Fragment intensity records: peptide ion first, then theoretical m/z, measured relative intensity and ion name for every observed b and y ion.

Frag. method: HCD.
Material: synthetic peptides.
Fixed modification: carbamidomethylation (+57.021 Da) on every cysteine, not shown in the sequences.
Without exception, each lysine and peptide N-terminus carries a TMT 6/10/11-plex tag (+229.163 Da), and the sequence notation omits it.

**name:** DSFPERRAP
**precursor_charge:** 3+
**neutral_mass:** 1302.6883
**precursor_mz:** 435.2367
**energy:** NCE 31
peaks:
• 116.071 → 1 y1
• 250.159 → 28 y4++
• 343.209 → 21 y3
• 345.197 → 32 b1
• 363.206 → 13 y6++
• 432.229 → 100 b2
• 436.741 → 9 y7++
• 480.257 → 95 y8++
• 481.251 → 29 b6++
• 499.310 → 3 y4
• 579.298 → 72 b3
• 628.353 → 1 y5
• 676.350 → 1 b4
• 725.405 → 4 y6
• 805.393 → 8 b5
END

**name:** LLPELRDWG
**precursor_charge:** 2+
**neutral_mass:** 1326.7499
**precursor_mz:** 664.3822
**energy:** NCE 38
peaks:
• 343.254 → 100 b1
• 456.338 → 10 b2
• 533.827 → 5 b7++
• 646.331 → 5 y5
• 682.434 → 5 b4
• 872.426 → 5 y7
END

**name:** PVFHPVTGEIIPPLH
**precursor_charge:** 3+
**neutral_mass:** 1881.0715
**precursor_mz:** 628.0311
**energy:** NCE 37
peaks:
• 156.077 → 100 y1
• 269.161 → 4 y2
• 355.713 → 21 b4++
• 366.214 → 8 y3
• 404.239 → 5 b5++
• 426.291 → 11 b2
• 453.774 → 10 b6++
• 463.266 → 67 y4
• 504.297 → 8 b7++
• 532.808 → 7 b8++
• 573.360 → 36 b3
• 576.350 → 3 y5
• 597.329 → 55 b9++
• 653.871 → 21 b10++
• 710.419 → 46 b4
• 807.466 → 3 b13++
• 976.546 → 4 y9
• 1193.652 → 2 b9
• 1306.736 → 2 b10
END

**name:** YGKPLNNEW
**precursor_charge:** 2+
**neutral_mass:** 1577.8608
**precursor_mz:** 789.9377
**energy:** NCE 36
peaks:
• 205.097 → 8 y1
• 334.140 → 2 y2
• 393.234 → 37 b1
• 448.183 → 2 y3
• 450.255 → 25 b2
• 452.786 → 9 b4++
• 509.328 → 33 b5++
• 566.350 → 78 b6++
• 623.371 → 100 b7++
• 687.893 → 73 b8++
• 772.362 → 31 y6
• 807.513 → 42 b3
• 904.566 → 2 b4
• 1017.650 → 7 b5
• 1129.620 → 7 y7
• 1131.693 → 7 b6
• 1186.642 → 16 y8
• 1245.736 → 4 b7
• 1374.778 → 2 b8
END

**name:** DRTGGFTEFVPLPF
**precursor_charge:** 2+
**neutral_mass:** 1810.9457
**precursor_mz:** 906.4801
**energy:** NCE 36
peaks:
• 263.139 → 100 y2
• 345.197 → 3 b1
• 376.223 → 2 y3
• 473.276 → 1 y4
• 482.756 → 2 b7++
• 501.298 → 1 b2
• 547.277 → 37 b8++
• 620.812 → 46 b9++
• 670.346 → 28 b10++
• 718.872 → 8 b11++
• 863.457 → 1 b6
• 964.505 → 1 b7
• 1093.548 → 12 b8
• 1240.616 → 12 b9
• 1339.684 → 9 b10
• 1549.821 → 3 b12
END

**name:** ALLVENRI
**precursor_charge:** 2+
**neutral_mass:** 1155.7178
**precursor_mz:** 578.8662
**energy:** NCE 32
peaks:
• 132.102 → 3 y1
• 288.203 → 5 y2
• 301.207 → 41 b1
• 402.246 → 100 y3
• 414.291 → 40 b2
• 513.319 → 55 b7++
• 527.375 → 62 b3
• 531.289 → 8 y4
• 626.444 → 62 b4
• 630.357 → 17 y5
• 743.441 → 22 y6
• 755.486 → 75 b5
• 856.525 → 23 y7
• 869.529 → 9 b6
END

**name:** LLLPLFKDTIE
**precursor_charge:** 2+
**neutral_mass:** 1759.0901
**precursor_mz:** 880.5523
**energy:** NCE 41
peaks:
• 343.254 → 100 b1
• 456.338 → 90 b2
• 569.422 → 35 b3
• 642.446 → 1 b7++
• 666.475 → 2 b4
• 699.960 → 6 b8++
• 750.484 → 1 b9++
• 779.559 → 4 b5
• 834.477 → 6 y5
• 926.628 → 1 b6
• 981.545 → 5 y6
• 1094.630 → 2 y7
• 1191.682 → 12 y8
• 1304.766 → 2 y9
END

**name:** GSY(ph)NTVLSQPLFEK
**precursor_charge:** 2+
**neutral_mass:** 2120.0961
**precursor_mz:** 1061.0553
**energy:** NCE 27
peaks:
• 287.192 → 14 b1
• 374.224 → 5 b2
• 376.276 → 78 y1
• 505.318 → 36 y2
• 617.253 → 5 b3
• 652.387 → 29 y3
• 731.296 → 14 b4
• 765.471 → 3 y4
• 832.344 → 10 b5
• 862.524 → 100 y5
• 931.412 → 28 b6
• 990.582 → 16 y6
• 1044.496 → 45 b7
• 1077.614 → 38 y7
• 1131.528 → 8 b8
• 1190.698 → 29 y8
• 1259.587 → 35 b9
• 1289.767 → 7 y9
• 1390.814 → 4 y10
• 1469.724 → 6 b11
• 1616.792 → 5 b12
• 1745.835 → 6 b13
• 1747.887 → 5 y12
END

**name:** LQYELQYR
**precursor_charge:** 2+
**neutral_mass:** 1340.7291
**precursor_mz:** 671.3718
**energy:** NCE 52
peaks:
• 175.119 → 88 y1
• 338.182 → 15 y2
• 343.254 → 83 b1
• 466.241 → 4 y3
• 471.313 → 100 b2
• 579.325 → 9 y4
• 634.376 → 27 b3
• 708.367 → 1 y5
• 763.419 → 22 b4
• 871.431 → 1 y6
END

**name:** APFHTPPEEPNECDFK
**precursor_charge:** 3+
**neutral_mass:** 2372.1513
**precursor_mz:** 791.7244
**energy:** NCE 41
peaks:
• 301.207 → 83 b1
• 341.697 → 15 b4++
• 376.276 → 43 y1
• 392.221 → 14 b5++
• 398.260 → 22 b2
• 440.748 → 5 b6++
• 523.344 → 69 y2
• 545.328 → 100 b3
• 569.774 → 4 y7++
• 618.317 → 1 b9++
• 638.371 → 24 y3
• 682.387 → 44 b4
• 747.343 → 1 y10++
• 783.435 → 13 b5
• 788.386 → 1 b12++
• 795.869 → 3 y11++
• 798.402 → 24 y4
• 927.444 → 11 y5
• 1041.487 → 8 y6
• 1138.540 → 20 y7
• 1267.583 → 2 y8
• 1396.625 → 1 y9
• 1493.678 → 2 y10
END

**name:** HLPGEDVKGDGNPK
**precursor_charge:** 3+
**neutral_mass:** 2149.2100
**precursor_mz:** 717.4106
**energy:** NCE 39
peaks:
• 367.229 → 100 b1
• 376.276 → 24 y1
• 439.732 → 2 b6++
• 473.328 → 49 y2
• 480.313 → 58 b2
• 587.371 → 10 y3
• 636.887 → 39 y8++
• 644.393 → 37 y4
• 667.895 → 3 b8++
• 694.401 → 4 y9++
• 696.406 → 4 b9++
• 753.919 → 13 b10++
• 758.922 → 2 y10++
• 759.420 → 6 y5
• 763.430 → 2 b5
• 787.433 → 4 y11++
• 816.441 → 14 y6
• 835.959 → 70 y12++
• 839.452 → 4 b12++
• 878.457 → 10 b6
• 892.501 → 12 y13++
• 1670.911 → 2 y12
END